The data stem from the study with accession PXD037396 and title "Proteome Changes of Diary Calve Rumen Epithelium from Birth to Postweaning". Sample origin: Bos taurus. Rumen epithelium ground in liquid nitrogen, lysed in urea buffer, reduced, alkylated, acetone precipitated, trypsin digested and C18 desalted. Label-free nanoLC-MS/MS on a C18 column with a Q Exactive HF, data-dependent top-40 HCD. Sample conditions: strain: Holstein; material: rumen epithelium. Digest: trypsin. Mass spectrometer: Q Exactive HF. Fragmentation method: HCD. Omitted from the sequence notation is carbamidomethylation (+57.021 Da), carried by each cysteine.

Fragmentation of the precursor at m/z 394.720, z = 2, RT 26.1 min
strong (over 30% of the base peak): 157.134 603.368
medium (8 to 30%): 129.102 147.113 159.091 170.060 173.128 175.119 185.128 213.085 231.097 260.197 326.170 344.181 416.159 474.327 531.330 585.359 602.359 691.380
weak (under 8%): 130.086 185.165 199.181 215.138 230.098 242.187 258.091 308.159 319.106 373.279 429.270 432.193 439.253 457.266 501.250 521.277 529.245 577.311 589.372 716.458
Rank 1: PCSALLK
Match probability: 98%
Elemental formula: C34H61N9O10S
Theoretical neutral mass: 787.4262 Da
Matched intensity: 23%
Bond coverage: 5 of 6
Neutral mass: 787.425 Da
Cleavage: one end was not made by the enzyme
Stretches of unproven order: S3-A4
Fragment annotation:
y1-H2O: 129.102
y1-NH3: 130.086
y1: 147.113
a2: 230.098
y2-H2O: 242.187
b2: 258.091
y2: 260.197
y3: 373.279
b4: 416.159
a5: 501.250
b5: 529.245
y6: 691.380